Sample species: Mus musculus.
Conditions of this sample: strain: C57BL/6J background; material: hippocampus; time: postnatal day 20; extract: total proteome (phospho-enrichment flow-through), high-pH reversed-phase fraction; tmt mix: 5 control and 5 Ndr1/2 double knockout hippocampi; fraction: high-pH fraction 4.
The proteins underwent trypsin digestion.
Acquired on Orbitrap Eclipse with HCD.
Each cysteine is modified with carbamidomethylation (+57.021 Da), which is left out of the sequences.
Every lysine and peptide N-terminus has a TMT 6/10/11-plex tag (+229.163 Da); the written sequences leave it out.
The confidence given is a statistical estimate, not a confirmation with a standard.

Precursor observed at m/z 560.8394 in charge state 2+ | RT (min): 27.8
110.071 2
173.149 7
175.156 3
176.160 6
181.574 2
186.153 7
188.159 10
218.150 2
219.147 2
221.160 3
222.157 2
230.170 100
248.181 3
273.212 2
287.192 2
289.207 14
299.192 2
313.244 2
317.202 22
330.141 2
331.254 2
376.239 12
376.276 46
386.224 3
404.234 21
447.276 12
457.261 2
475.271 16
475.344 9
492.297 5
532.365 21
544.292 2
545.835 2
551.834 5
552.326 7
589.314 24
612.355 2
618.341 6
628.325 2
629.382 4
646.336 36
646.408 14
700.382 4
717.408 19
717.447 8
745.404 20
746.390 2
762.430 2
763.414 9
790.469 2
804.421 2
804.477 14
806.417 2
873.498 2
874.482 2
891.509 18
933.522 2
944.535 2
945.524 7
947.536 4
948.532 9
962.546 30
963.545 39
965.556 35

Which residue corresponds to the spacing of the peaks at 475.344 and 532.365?
The gap amounts to 57.021; the matching residue is glycine (G) at residue mass 57.021.

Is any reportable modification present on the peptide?
None.

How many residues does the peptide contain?
Peptide length = 7 residues.

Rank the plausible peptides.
{"SSANGVK": "99%"}

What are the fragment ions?
230.17: tag ion, 376.28: y1+, 646.34: b5+, 589.31: b4+, 317.20: b1+, 404.23: b2+, 532.37: y3+, 745.40: b6+, 717.41: a6+, 475.27: b3+, 804.48: y6+, 646.41: y4+, 289.21: a1+, 447.28: a3+, 376.24: a2+, 475.34: y2+, 717.45: y5+, 552.33: precursor-NH3++, 618.34: a5+, 551.83: precursor-H2O++, 629.38: y4-NH3+, 386.22: b2-H2O+, 457.26: b3-H2O+, 628.33: b5-H2O+, 330.14: internal-SANG

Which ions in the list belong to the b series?
b1, b2, b3, b4, b5 and b6.

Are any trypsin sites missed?
None present.

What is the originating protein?
Myelin expression factor 2 (Myef2, Q8C854), residues 38 to 44.

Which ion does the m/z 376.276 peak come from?
The signal at m/z 376.276 is annotated y1+: the last residue (K), charge 1+.